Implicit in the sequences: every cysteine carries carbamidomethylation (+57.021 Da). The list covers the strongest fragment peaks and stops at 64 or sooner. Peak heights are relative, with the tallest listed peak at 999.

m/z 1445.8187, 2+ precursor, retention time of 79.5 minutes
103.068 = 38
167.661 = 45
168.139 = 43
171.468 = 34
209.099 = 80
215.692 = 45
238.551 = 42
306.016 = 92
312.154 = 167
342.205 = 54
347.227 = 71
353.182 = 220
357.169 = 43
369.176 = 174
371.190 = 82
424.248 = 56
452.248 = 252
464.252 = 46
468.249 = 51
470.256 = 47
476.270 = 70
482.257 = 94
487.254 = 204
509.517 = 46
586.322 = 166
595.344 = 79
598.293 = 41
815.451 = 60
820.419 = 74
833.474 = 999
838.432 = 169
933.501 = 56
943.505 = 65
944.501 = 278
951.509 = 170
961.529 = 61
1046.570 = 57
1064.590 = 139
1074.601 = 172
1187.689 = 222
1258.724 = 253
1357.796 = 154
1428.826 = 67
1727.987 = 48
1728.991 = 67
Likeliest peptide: (ac)-ALGSVGPVDLLVNNAAVALLQPFLEVTK
Estimated confidence: very likely
Elemental formula: C133H220N32O39; Calculated monoisotopic mass: 2889.6215 Da; Cleavages seen: 15 of 27; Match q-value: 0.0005; Species: Homo sapiens; Measured neutral mass: 2889.623 Da; Stretches of unproven order: A1-S4, G6-D9, N13-A15, P22-L24, V26-K28
Identified fragments:
103.068 = 38 = unassigned
167.661 = 45 = unassigned
168.139 = 43 = unassigned
171.468 = 34 = unassigned
209.099 = 80 = unassigned
215.692 = 45 = unassigned
238.551 = 42 = unassigned
306.016 = 92 = unassigned
312.154 = 167 = PVD internal
342.205 = 54 = unassigned
347.227 = 71 = y(3)
353.182 = 220 = b(4)-H2O
357.169 = 43 = unassigned
369.176 = 174 = GPVD internal
371.190 = 82 = b(4)
424.248 = 56 = unassigned
452.248 = 252 = b(5)-H2O
464.252 = 46 = unassigned
468.249 = 51 = unassigned
470.256 = 47 = b(5)
476.270 = 70 = y(4)
482.257 = 94 = unassigned
487.254 = 204 = PFLE internal
509.517 = 46 = unassigned
586.322 = 166 = PFLEV internal
595.344 = 79 = unassigned
598.293 = 41 = unassigned
815.451 = 60 = y(7)-H2O
820.419 = 74 = b(9)-H2O
833.474 = 999 = y(7)
838.432 = 169 = b(9)
933.501 = 56 = b(10)-H2O
943.505 = 65 = y(8)-H2O
944.501 = 278 = y(8)-NH3
951.509 = 170 = b(10)
961.529 = 61 = y(8)
1046.570 = 57 = b(11)-H2O
1064.590 = 139 = b(11)
1074.601 = 172 = y(9)
1187.689 = 222 = y(10)
1258.724 = 253 = y(11)
1357.796 = 154 = y(12)
1428.826 = 67 = y(13)
1727.987 = 48 = y(16)
1728.991 = 67 = y(16) M+1

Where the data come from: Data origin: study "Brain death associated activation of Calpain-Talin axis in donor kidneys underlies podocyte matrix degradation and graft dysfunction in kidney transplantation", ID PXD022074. The sample under study is from Homo sapiens. Experimental condition: run type: fraction series; material: kidney cortex biopsy, pooled; fraction: gel slice 18. The digesting enzyme was trypsin. Recorded on Q Exactive HF.